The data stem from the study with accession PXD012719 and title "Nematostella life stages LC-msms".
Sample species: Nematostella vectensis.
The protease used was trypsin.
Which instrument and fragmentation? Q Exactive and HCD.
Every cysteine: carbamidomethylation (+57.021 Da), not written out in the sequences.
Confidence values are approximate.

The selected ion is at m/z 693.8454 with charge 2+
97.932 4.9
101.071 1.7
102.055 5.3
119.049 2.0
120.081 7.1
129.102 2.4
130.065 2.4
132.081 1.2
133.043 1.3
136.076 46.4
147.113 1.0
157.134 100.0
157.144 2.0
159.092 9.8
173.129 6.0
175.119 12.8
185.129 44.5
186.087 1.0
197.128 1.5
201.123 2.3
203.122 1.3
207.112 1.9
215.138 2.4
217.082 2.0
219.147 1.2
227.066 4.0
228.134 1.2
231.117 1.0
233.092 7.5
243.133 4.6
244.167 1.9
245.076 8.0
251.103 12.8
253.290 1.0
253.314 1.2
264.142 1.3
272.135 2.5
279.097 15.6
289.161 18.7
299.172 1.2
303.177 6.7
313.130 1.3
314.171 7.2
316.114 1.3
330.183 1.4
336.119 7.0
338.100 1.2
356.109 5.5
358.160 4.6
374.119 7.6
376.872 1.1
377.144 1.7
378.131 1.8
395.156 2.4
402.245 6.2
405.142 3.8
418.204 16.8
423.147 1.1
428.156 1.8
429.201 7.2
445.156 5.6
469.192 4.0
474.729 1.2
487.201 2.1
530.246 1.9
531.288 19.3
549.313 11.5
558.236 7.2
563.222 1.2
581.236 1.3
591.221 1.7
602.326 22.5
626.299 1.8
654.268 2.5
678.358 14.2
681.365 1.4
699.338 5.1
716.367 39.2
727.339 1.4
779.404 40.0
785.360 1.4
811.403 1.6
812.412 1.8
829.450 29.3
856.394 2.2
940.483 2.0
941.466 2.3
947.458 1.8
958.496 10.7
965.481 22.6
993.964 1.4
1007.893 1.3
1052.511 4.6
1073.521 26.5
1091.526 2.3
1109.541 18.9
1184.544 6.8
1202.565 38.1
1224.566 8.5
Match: AIEDELNALENR [0.99]
Calculated mass: 1385.6787 Da | Backbone bonds with an ion: 10 of 11 | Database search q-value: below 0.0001 | Species: Nematostella vectensis | Measured neutral mass: 1385.676 Da
Fragment assignments: 175.119 -> y(1); 289.161 -> y(2); 418.204 -> y(3); 531.288 -> y(4); 602.326 -> y(5); 716.367 -> y(6); 829.450 -> y(7); 958.496 -> y(8); 1073.521 -> y(9); 1202.565 -> y(10); 185.129 -> b(2); 314.171 -> b(3); 429.201 -> b(4); 558.236 -> b(5); 785.360 -> b(7); 856.394 -> b(8); 272.135 -> y(2)-NH3; 699.338 -> y(6)-NH3; 940.483 -> y(8)-H2O; 941.466 -> y(8)-NH3; 1184.544 -> y(10)-H2O; 157.134 -> a(2); 530.246 -> a(5); 186.087 -> internal NA; 215.138 -> internal IE-CO; 217.082 -> internal ED-CO; 227.066 -> internal ED-H2O; 228.134 -> internal LN; 243.133 -> internal IE; 245.076 -> internal ED; 299.172 -> internal LNA; 356.109 -> internal EDE-H2O; 358.160 -> internal IED; 374.119 -> internal EDE; 487.201 -> internal IEDE; 102.055 -> imm. E